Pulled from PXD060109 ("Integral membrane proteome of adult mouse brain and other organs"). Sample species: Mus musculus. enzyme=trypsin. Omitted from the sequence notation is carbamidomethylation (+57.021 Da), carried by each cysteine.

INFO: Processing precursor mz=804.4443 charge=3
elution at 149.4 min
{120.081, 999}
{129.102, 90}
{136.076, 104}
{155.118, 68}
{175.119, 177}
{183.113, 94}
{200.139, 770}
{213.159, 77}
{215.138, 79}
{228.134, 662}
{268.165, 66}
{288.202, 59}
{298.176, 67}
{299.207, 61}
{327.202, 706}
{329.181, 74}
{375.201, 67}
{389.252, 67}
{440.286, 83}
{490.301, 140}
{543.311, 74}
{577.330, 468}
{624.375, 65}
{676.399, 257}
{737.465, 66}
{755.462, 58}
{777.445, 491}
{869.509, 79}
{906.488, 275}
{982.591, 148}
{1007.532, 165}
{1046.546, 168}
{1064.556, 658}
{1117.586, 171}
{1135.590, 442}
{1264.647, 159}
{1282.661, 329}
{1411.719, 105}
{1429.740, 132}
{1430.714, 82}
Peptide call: NLVLTTLNLFFAGTETVSTTLR (confident)
PTMs: none; Elemental formula: C109H179N27O34; Precursor error: +0.1 ppm; Bonds covered: 18 of 21; Precursor neutral mass: 2410.311 Da; Order not fixed by the main ion series: N1-L2, T5-L7
Explained peaks: 120.08 is immonium F, 175.12 is y1+, 200.14 is a2+, 213.16 is LV internal, 215.14 is LT internal, 228.13 is b2+, 288.20 is y2+, 299.21 is a3+, 327.20 is b3+, 329.18 is TLN internal, 375.20 is NLF internal, 389.25 is y3+, 440.29 is b4+, 490.30 is y4+, 577.33 is y5+, 624.38 is b6-H2O+, 676.40 is y6+, 755.46 is b7+, 777.45 is y7+, 869.51 is b8+, 906.49 is y8+, 982.59 is b9+, 1007.53 is y9+, 1046.55 is y10-H2O+, 1064.56 is y10+, 1117.59 is y11-H2O+, 1135.59 is y11+, 1264.65 is y12-H2O+, 1282.66 is y12+, 1411.72 is y13-H2O+, 1429.74 is y13+